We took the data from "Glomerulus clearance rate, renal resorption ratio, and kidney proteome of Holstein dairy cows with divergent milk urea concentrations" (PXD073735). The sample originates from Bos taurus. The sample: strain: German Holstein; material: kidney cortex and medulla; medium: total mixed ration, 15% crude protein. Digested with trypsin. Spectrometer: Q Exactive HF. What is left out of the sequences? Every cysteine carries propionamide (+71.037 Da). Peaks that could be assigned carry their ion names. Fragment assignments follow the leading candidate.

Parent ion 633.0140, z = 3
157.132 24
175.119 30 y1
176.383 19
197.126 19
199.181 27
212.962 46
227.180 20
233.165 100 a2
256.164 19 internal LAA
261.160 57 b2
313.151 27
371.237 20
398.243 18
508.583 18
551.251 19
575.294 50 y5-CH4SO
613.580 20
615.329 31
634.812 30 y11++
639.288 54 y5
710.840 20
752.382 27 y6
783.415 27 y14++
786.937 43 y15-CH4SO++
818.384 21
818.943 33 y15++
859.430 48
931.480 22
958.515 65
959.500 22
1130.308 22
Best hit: FLAAIISSVDKIPYGM[Oxidation]R (90%)
Elemental formula: C87H141N21O24S | Share of listed intensity explained: 47% | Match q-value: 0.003